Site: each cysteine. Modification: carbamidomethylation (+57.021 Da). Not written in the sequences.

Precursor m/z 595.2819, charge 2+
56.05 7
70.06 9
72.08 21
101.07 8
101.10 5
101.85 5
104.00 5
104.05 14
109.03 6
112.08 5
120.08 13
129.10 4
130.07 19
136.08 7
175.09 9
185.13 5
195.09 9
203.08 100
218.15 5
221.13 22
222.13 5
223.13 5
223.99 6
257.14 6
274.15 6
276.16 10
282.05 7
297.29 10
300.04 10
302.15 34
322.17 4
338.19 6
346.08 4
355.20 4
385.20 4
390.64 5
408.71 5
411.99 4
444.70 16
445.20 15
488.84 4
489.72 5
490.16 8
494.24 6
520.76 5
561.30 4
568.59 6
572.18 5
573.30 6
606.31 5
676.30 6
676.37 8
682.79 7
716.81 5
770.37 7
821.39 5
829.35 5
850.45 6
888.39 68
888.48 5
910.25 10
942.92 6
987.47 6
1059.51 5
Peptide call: MAVPDDDELGK, probability 0.90
Mods: none | Intensity explained: 47% | Backbone bonds with an ion: 3 of 10 | Protein match: Amidohydrolase (abgB, I3R4L9) | Position in protein: 59-69 | Order not shown by the fragments: M1-A2, P4-D5, D6-K11
Peak annotations: imm P (70.06) | imm V (72.08) | imm M (104.05) | y1-H2O (129.10) | b2 (203.08) | a3 (274.15) | b3 (302.15) | int. DDD (346.08) | y8++ (444.70) | y9++ (494.24) | y10-H2O++ (520.76) | int. PDDDE (572.18) | y6 (676.30) | y8 (888.39) | y9 (987.47)

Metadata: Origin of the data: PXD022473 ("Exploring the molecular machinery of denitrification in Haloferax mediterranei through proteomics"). This one is from Haloferax mediterranei ATCC 33500. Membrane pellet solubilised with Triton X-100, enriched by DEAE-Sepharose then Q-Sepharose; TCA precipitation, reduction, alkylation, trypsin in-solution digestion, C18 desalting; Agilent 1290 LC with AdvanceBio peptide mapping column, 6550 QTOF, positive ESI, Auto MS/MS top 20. Recorded for this sample: strain: R-4 (ATCC 33500); material: membrane fraction (detergent micelles); genotype: wild type; treatment: anaerobic with 50 mM nitrate (denitrifying); time: 6 days anaerobic incubation; medium: 20% salt water with 0.5% yeast extract; extract: Triton X-100 solubilised membrane proteins; method: reversed-phase peptide LC, positive ESI QTOF, Auto MS/MS. Proteins were proteolysed with trypsin. Precursors were fragmented using CID.